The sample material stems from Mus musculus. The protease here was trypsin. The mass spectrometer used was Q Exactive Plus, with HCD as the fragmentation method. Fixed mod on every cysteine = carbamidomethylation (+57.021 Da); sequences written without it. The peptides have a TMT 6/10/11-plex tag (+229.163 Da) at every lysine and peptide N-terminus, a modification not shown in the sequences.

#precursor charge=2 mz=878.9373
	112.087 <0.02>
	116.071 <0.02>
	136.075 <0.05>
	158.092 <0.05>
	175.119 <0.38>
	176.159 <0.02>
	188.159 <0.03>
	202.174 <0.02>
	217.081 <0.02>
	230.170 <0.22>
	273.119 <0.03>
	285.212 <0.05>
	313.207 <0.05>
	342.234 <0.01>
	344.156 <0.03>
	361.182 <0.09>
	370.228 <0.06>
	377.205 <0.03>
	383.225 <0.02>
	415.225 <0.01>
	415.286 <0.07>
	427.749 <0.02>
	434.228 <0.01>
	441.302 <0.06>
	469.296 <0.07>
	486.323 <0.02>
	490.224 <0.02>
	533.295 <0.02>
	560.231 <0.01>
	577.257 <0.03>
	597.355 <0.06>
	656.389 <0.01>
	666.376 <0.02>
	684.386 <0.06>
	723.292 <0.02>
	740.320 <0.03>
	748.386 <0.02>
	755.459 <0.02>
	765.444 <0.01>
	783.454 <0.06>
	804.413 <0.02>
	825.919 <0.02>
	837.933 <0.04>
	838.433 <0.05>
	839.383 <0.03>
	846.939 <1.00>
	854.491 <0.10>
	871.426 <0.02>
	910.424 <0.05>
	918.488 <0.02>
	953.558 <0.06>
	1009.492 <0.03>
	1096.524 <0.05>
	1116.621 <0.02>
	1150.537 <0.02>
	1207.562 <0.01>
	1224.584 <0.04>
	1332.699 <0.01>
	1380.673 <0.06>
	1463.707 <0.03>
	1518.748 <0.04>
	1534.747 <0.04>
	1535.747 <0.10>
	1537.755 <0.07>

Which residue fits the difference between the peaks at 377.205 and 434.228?
Between the peaks lies a gap of 57.023, matching glycine (G), for which the residue mass is 57.021.

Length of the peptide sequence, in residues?
Residues: 14.

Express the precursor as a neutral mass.
The calculation (m/z − 1.00728) × 2 returns 1755.860 Da.

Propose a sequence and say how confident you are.
#1 M[Oxidation]GVQSVAVYSEADR (confident, 99%)

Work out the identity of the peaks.
112.09 = imm(R-NH3); 136.08 = imm(Y); 158.09 = y1-NH3; 175.12 = y1; 230.17 = tag ion; 273.12 = y2-NH3; 344.16 = y3-NH3; 361.18 = y3; 370.23 = b2-CH4SO; 377.21 = b1; 434.23 = b2; 469.30 = b3-CH4SO; 490.22 = y4; 533.30 = b3; 560.23 = y5-NH3; 577.26 = y5; 597.36 = b4-CH4SO; 684.39 = b5-CH4SO; 723.29 = y6-NH3; 740.32 = y6; 748.39 = b5; 783.45 = b6-CH4SO; 839.38 = y7; 846.94 = parent-CH4SO^2; 854.49 = b7-CH4SO; 910.42 = y8; 918.49 = b7; 953.56 = b8-CH4SO; 1009.49 = y9; 1096.52 = y10; 1116.62 = b9-CH4SO; 1207.56 = y11-NH3; 1224.58 = y11; 1332.70 = b11-CH4SO; 1380.67 = y13

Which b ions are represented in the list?
b1, b2, b3, b5 and b7.

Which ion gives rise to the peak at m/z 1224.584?
The ion y11 accounts for m/z 1224.584: the last 11 residues (QSVAVYSEADR), charge 1+.

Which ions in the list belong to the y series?
y1, y3, y4, y5, y6, y7, y8, y9, y10, y11 and y13.